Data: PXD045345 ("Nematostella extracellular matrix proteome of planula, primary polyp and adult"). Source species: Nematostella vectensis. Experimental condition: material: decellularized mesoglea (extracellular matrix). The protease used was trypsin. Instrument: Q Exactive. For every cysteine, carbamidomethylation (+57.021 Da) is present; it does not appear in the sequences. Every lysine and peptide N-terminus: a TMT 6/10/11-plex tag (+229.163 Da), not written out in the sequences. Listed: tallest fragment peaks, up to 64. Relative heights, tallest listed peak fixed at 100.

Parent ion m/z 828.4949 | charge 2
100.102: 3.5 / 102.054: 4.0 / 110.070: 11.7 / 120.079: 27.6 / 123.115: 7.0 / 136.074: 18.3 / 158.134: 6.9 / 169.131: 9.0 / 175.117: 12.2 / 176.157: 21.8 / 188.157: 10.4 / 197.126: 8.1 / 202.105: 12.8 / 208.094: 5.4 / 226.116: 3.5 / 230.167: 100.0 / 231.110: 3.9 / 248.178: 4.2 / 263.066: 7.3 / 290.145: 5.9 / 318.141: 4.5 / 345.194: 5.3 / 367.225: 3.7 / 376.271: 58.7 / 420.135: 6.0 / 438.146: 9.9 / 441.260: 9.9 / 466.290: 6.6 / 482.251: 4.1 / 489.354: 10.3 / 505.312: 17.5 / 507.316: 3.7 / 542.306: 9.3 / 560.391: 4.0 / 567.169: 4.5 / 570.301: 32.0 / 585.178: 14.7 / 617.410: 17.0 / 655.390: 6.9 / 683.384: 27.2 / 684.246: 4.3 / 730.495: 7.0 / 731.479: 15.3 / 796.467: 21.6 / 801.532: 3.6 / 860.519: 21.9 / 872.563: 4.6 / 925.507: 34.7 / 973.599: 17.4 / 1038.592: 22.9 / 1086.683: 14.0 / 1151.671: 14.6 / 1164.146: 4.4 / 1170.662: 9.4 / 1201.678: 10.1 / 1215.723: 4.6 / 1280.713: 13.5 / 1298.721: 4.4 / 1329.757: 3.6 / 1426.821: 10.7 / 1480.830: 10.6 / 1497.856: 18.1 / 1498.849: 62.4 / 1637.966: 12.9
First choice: PNELIELLEK, 0.99
PTMs: only the fixed ones; Formula: C70[13C]8H132N14[15N]2O22; Precursor mass error: -9.6 ppm; Explained intensity: 51%; Bond coverage: 9 of 9; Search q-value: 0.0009; From protein: Clathrin heavy chain (NEMVEDRAFT_v1g163153, A7RVC0); Protein positions: 1002-1011; Taxon: Nematostella vectensis; Termini: one end was not made by the enzyme
Matched peaks: 102.054: imm. E | 230.167: whole tag | 376.271: y(1) | 441.260: b(2) | 505.312: y(2) | 542.306: a(3) | 570.301: b(3) | 655.390: a(4) | 683.384: b(4) | 731.479: y(4) | 796.467: b(5) | 860.519: y(5) | 925.507: b(6) | 973.599: y(6) | 1038.592: b(7) | 1086.683: y(7) | 1151.671: b(8) | 1215.723: y(8) | 1280.713: b(9) | 1329.757: y(9)